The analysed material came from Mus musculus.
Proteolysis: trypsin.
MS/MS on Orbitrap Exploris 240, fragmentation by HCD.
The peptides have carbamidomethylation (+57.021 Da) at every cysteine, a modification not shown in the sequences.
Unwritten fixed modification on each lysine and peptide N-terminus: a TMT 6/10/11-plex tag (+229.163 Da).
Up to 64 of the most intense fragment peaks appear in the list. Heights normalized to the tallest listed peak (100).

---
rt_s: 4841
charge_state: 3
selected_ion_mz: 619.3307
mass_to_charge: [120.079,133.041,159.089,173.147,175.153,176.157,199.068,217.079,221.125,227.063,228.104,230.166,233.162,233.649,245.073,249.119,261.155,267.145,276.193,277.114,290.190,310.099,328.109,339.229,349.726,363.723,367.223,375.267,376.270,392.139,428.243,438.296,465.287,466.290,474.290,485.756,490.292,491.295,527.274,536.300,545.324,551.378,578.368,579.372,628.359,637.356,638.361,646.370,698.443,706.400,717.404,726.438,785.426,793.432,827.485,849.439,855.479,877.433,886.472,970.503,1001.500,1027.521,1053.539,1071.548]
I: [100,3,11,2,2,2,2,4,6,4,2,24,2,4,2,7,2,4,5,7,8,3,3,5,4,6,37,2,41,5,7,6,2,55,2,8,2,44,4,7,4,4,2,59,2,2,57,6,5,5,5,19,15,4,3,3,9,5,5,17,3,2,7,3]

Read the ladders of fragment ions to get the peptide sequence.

Precursor m/z = 619.3307, charge = 3+, neutral mass = 1854.970 Da.

The y ladder begins at 19.018 (water plus a proton) and is read from the C-terminus:
y1 376.270: +357.252 = K(+229.16)
y2 491.295: +115.025 = D
y3 638.361: +147.066 = F
y4 785.426: +147.065 = F
y5 886.472: +101.046 = T
y6 1001.500: +115.028 = D
The last y ion falls 854.48 short of MH+, which corresponds to a gap (residues unknown)

Here is the b series, read from the N-terminus and starting from a proton (1.007):
b1 367.223: +366.216 = H with the terminal +229.16
b2 466.290: +99.067 = V
b3 579.372: +113.082 = L/I
b4 726.438: +147.066 = F
b5 855.479: +129.041 = E
b6 970.503: +115.024 = D
b7 1071.548: +101.045 = T

This spectrum was matched to HVLFEDTFFDK, which has a computed mass of 1854.992 Da. The ladders do not distinguish L from I.

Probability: 99%
Marked peaks: 120.079 -> immonium F, 199.068 -> internal DT-H2O, 217.079 -> internal DT, 221.125 -> internal TF-CO, 227.063 -> internal ED-H2O, 230.166 -> tag ion, 233.162 -> internal LF-CO, 233.649 -> b2²⁺, 245.073 -> internal ED, 249.119 -> internal TF, 261.155 -> internal LF, 277.114 -> internal FE, 290.190 -> b3²⁺, 339.229 -> a1, 363.723 -> b4²⁺, 367.223 -> b1, 376.270 -> y1, 392.139 -> internal FED, 428.243 -> b5²⁺, 438.296 -> a2, 466.290 -> b2, 485.756 -> b6²⁺, 491.295 -> y2, 527.274 -> b7-H2O²⁺, 551.378 -> a3, 579.372 -> b3, 638.361 -> y3, 698.443 -> a4, 726.438 -> b4, 785.426 -> y4, 827.485 -> a5, 855.479 -> b5, 886.472 -> y5, 970.503 -> b6, 1001.500 -> y6, 1053.539 -> b7-H2O, 1071.548 -> b7